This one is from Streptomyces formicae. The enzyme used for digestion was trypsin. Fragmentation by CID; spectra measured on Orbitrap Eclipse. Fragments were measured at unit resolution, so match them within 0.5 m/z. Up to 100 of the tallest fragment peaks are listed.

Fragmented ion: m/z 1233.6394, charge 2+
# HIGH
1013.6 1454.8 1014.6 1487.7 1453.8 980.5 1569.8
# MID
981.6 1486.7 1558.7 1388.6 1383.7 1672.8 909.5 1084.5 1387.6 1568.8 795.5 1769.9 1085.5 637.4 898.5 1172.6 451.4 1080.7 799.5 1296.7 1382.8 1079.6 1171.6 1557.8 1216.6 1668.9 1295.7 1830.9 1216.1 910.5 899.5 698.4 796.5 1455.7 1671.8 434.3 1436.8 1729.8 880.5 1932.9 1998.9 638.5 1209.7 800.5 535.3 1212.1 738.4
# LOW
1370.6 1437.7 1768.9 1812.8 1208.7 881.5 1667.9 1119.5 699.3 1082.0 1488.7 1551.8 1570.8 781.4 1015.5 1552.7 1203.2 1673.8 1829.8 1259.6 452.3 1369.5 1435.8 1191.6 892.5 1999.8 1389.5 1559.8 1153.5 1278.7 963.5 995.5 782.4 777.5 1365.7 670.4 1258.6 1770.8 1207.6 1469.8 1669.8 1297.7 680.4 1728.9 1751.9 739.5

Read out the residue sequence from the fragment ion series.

With a charge of 2+, the precursor at m/z 1233.6394 amounts to 2465.264 Da as a neutral molecule.

Series: y; read from: C-terminus; start: water plus a proton (19.018):
y1 451.4: +432.4 = K(+304.21)
y2 637.4: +186.0 = W
y3 738.4: +101.0 = T
y4 795.5: +57.1 = G
y5 909.5: +114.0 = N
y6 980.5: +71.0 = A
y7 1079.6: +99.1 = V
y8 1208.7: +129.1 = E
y9 1295.7: +87.0 = S
y10 1382.8: +87.1 = S
y11 1453.8: +71.0 = A
y12 1568.8: +115.0 = D
y13 1667.9: +99.1 = V
y14 1768.9: +101.0 = T
Step from the final y ion to the whole peptide (MH+): 697.4 = a gap, not read here

Starting from a proton (1.007), the b series reads from the N-terminus:
b1 434.3: +433.3 = E with the terminal +304.21
b2 535.3: +101.0 = T
b3 698.4: +163.1 = Y
b4 799.5: +101.1 = T
b5 898.5: +99.0 = V
b6 1013.6: +115.1 = D
b7 1084.5: +70.9 = A
b8 1171.6: +87.1 = S
b9 1258.6: +87.0 = S
b10 1387.6: +129.0 = E
b11 1486.7: +99.1 = V
b12 1557.8: +71.1 = A
b13 1671.8: +114.0 = N
b14 1728.9: +57.1 = G
b15 1829.8: +100.9 = T
Interval from the last b ion to the full peptide (MH+ less H2O): 618.5 = a gap (could be K(+304.21) + W, in either order)

Peptide matched to the spectrum: (tmtpro)-ETYTVDASSEVANGTWK(tmtpro), computed mass 2465.257 Da.

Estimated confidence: very strong
Fragment ions: b1 434.3, y1 451.4, y1 M+1 452.3, b2 535.3, y2 637.4, y2 M+1 638.5, a3 670.4, b3-H2O 680.4, b3 698.4, b3 M+1 699.3, y3 738.4, y3 M+1 739.5, y4-H2O 777.5, b4-H2O 781.4, y4 795.5, y4 M+1 796.5, b4 799.5, b4 M+1 800.5, b5-H2O 880.5, b5-H2O M+1 881.5, y5-NH3 892.5, b5 898.5, b5 M+1 899.5, y5 909.5, y5 M+1 910.5, y6-NH3 963.5, y6 980.5, y6 M+1 981.6, b6-H2O 995.5, b6 1013.6, b6 M+1 1014.6, y7 1079.6, b7 1084.5, b7 M+1 1085.5, b8-H2O 1153.5, b8 1171.6, y8-NH3 1191.6, y8 1208.7, b9 1258.6, y9-NH3 1278.7, y9 1295.7, y10-NH3 1365.7, b10-H2O 1369.5, y10 1382.8, b10 1387.6, y11-H2O 1435.8, y11-NH3 1436.8, y11-NH3 M+1 1437.7, y11 1453.8, b11 1486.7, y12-NH3 1551.8, y12-NH3 M+1 1552.7, b12 1557.8, y12 1568.8, y13 1667.9, b13 1671.8, b14 1728.9, y14-NH3 1751.9, y14 1768.9, b15-NH3 1812.8, b15 1829.8, b16-NH3 1998.9, b16-NH3 M+1 1999.8